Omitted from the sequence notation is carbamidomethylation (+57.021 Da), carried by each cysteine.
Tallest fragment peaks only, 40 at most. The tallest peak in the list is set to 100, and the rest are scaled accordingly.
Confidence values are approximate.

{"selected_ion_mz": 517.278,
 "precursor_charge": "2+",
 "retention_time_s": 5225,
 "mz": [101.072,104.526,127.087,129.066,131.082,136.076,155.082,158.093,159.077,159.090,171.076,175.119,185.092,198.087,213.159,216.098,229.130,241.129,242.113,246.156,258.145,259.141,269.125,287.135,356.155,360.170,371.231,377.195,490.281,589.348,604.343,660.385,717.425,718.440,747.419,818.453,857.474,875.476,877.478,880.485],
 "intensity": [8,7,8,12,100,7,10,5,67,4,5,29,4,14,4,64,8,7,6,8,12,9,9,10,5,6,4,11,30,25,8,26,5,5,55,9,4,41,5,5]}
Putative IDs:
1. SAGASAVLMAR	99%
PTMs: none; Elemental formula: C42H76N14O14S; Share of listed intensity explained: 87%; Bond coverage: 9 of 10; From protein: Large ribosomal subunit protein uL2 (rplB, Q7WRC2); Location: 157-167; Organism: Bordetella bronchiseptica; Neutral mass: 1032.541 Da; Residues the ladder does not order: S1-A2
Fragment assignments: 175.119: y1; 246.156: y2; 377.195: y3; 490.281: y4; 589.348: y5; 660.385: y6; 747.419: y7; 818.453: y8; 875.476: y9; 159.077: b2; 216.098: b3; 287.135: b4; 158.093: y1-NH3; 229.130: y2-NH3; 360.170: y3-NH3; 857.474: y9-H2O; 198.087: b3-H2O; 269.125: b4-H2O; 356.155: b5-H2O; 131.082: a2; 259.141: a4; 101.072: internal AG-CO; 129.066: internal AG; 213.159: internal VL; 258.145: internal SAV; 371.231: internal SAVL

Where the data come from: The specimen is from Bordetella bronchiseptica. The protein sample was treated with trypsin for digestion. The experiment used Q Exactive as its mass spectrometer.